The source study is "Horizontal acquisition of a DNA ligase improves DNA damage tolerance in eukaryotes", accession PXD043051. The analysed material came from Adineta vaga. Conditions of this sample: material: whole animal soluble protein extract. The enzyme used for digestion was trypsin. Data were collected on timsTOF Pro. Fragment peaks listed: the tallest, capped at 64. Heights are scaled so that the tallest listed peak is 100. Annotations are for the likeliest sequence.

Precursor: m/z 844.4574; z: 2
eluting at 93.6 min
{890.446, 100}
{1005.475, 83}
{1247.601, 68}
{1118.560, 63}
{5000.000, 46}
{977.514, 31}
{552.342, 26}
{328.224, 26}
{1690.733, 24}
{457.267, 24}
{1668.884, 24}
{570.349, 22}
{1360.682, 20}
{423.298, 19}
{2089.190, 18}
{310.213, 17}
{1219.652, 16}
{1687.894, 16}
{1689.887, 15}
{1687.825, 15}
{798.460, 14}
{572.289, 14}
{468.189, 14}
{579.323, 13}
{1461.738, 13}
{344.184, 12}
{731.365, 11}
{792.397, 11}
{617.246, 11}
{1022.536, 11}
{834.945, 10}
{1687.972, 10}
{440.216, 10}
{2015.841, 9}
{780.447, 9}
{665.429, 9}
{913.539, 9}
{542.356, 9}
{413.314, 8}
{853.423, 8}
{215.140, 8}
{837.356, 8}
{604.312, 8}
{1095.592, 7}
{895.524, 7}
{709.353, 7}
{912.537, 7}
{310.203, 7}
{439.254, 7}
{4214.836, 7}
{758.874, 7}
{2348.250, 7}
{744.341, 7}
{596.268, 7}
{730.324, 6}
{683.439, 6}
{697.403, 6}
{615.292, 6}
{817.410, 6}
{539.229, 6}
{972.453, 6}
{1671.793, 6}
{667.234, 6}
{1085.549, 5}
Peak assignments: 215.140 internal LT | 310.213 b3-H2O | 328.224 b3 | 344.184 internal TIE | 423.298 b4-H2O | 457.267 internal LTIE | 542.356 a5 | 552.342 b5-H2O | 570.349 b5 | 615.292 y10-H2O^2 | 665.429 b6-H2O | 683.439 b6 | 731.365 y12^2 | 744.341 internal PMC(cam)LIE | 780.447 b7-H2O | 798.460 b7 | 890.446 y7 | 895.524 b8 | 1005.475 y8 | 1118.560 y9 | 1247.601 y10 | 1360.682 y11 | 1461.738 y12 | 1687.894 parent
Possible sequences:
- LLTIEIDPMC(cam)LIEK - very high, 99%
Mods: carbamidomethylation on C10
Monoisotopic mass: 1686.8936 Da
Precursor error: +3.9 ppm
Share of listed intensity explained: 57%
Bonds covered: 7 of 13
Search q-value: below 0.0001
Measured neutral mass: 1686.900 Da